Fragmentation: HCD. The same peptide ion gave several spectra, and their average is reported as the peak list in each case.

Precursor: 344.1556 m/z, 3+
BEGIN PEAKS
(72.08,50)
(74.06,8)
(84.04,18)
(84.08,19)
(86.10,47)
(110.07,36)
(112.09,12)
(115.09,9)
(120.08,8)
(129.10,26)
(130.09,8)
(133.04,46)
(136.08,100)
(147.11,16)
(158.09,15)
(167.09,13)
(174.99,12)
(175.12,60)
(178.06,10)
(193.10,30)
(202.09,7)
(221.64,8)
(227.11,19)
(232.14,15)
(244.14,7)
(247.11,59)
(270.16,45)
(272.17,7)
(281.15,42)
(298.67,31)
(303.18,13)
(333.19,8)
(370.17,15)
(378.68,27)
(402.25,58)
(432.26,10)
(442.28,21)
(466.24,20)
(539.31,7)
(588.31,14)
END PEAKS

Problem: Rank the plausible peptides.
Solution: E(pyro)YC(cam)GHGIGR (0.99)

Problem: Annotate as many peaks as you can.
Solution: 84.04 -> a1; 86.10 -> imm(L/I); 110.07 -> imm(H); 112.09 -> imm(R-NH3); 133.04 -> imm(C(cam)); 136.08 -> imm(Y); 158.09 -> y1-NH3; 175.12 -> y1; 232.14 -> y2; 247.11 -> a2; 270.16 -> y5(2+); 298.67 -> y6(2+); 370.17 -> y7-NH3(2+); 378.68 -> y7(2+); 402.25 -> y4; 539.31 -> y5

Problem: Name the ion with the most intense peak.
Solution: m/z 136.08 represents imm(Y), namely the immonium ion of tyrosine.

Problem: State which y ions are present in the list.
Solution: y1, y2, y4, y5, y6 and y7.

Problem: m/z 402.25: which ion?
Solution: The signal at m/z 402.25 is annotated y4: the last 4 residues (GIGR), charge 1+.